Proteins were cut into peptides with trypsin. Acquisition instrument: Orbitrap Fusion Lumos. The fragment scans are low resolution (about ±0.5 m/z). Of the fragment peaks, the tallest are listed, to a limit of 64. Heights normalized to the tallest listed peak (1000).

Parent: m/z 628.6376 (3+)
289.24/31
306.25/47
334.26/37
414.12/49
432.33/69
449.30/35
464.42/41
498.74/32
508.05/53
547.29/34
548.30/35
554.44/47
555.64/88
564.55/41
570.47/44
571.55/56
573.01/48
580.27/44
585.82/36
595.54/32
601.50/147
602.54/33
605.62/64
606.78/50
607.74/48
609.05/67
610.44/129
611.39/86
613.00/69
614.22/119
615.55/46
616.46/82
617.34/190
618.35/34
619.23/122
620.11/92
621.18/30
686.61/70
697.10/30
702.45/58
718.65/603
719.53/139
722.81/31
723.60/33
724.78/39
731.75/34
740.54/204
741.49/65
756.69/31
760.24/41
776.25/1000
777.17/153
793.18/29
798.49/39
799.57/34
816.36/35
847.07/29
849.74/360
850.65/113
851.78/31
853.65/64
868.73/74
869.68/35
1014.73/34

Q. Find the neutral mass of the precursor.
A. 1882.891 Da [(m/z − 1.00728) × 3].

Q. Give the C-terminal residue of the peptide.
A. Lysine, written K.

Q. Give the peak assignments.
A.
mz,ion
740.54,y6
718.65,y12 2+
776.25,y13 2+
849.74,y14 2+
334.26,b2
449.30,b3
306.25,a2
741.49,y6 isotope

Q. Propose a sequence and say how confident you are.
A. WFDPLRESLDAFMEK, 99%